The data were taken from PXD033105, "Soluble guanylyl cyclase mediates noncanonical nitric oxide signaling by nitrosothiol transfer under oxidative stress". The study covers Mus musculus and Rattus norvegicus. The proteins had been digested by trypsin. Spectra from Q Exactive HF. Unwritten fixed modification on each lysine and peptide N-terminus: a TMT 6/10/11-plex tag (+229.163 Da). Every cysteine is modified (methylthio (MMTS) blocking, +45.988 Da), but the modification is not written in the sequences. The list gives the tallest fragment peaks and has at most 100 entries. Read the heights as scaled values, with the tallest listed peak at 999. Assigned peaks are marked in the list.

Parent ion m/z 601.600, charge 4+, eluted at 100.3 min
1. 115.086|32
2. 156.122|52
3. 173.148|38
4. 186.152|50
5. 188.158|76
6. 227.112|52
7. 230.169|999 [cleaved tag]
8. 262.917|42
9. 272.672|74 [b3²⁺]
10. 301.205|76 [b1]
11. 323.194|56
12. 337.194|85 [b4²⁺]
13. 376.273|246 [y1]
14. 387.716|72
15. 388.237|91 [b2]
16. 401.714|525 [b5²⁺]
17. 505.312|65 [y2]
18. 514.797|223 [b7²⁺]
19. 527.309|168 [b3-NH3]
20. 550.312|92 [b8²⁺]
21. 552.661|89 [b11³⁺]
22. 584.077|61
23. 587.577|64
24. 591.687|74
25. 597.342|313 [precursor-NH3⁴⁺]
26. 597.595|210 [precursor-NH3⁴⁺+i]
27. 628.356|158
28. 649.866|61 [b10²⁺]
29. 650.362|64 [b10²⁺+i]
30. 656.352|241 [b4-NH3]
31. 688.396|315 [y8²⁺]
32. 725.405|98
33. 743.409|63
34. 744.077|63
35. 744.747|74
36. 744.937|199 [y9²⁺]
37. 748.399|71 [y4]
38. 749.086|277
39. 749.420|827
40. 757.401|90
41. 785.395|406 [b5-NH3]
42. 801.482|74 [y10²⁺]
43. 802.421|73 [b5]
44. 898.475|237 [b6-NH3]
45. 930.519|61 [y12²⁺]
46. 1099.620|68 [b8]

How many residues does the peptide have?
15 residues long.

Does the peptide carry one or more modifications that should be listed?
No, none to report.

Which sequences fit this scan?
ASREEILAQAKENEK
Posterior probability: 99%
Lower-ranked matches: none

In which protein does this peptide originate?
Myosin-9 (Myh9, Q8VDD5, Mus musculus), residues 1659 to 1673 (not unique: other genes encoding it, 1).

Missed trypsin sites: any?
Count: 2. Location: after R3 and K11.

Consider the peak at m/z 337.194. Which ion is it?
At m/z 337.194 the ion is b4²⁺, which denotes the first 4 residues (ASRE), charge 2+.

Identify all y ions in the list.
y1, y2, y4, y8, y9, y10 and y12.